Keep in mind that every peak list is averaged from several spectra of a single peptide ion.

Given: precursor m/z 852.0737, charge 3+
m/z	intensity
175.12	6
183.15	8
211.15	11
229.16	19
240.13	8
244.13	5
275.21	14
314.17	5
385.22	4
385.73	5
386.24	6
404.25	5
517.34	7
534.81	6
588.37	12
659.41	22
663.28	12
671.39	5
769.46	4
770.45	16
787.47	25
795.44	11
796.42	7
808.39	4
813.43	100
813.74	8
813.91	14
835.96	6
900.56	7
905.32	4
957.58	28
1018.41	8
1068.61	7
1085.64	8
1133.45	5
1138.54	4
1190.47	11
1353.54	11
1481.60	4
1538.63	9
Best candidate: YC(cam)DSVVC(cam)HIN(deam)GYQGIQAALEKK
Match probability: 90%
Modifications: carbamidomethylation on C2, carbamidomethylation on C7 and deamidation on N10; Intensity explained: 40%; Backbone bonds with an ion: 10 of 21; Protein: NADH-quinone oxidoreductase subunit E (nuoE, P0AFD1); Stretches of unproven order: Y1-C7, H8-Y12
Fragment ions: 275.21 -> y2 | 404.25 -> y3 | 517.34 -> y4 | 588.37 -> y5 | 659.41 -> y6 | 787.47 -> y7 | 900.56 -> y8 | 957.58 -> y9 | 1085.64 -> y10 | 835.96 -> y15^2 | 386.24 -> y3-H2O | 769.46 -> y7-H2O | 770.45 -> y7-NH3 | 385.73 -> y7-NH3^2 | 1068.61 -> y10-NH3 | 534.81 -> y10-NH3^2 | 314.17 -> internal ALE

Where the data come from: Taxonomy: Escherichia coli. The fragmentation method was HCD.